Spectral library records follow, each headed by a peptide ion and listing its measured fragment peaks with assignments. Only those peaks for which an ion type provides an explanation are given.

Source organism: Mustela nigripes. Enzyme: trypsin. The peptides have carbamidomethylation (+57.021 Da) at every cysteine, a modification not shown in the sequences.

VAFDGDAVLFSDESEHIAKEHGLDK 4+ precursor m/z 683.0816
[171.113, 44][b(2)] [244.093, 14][int GDA]
[288.083, 19][int DGD] [343.162, 15][int GDAV]
[359.120, 24][int DGDA] [432.248, 25][y(4)]
[435.151, 14][int FDGD] [569.304, 22][y(5)]
[676.291, 43][b(7)] [698.346, 17][y(6)]
[746.873, 14][y(13)^2] [747.371, 19][y(20)^3]
[775.362, 24][b(8)] [804.386, 24][y(14)^2]
[839.398, 15][y(15)-NH3^2] [847.904, 99][y(15)^2]
[897.478, 49][y(8)] [912.426, 24][y(16)-H2O^2]
[921.438, 100][y(16)^2] [969.469, 13][y(17)-NH3^2]
[977.979, 56][y(17)^2] [978.480, 73][y(17)^2 iso1]
[1010.567, 24][y(9)] [1027.509, 13][y(18)^2]
[1147.615, 20][y(10)]
How sure: very strong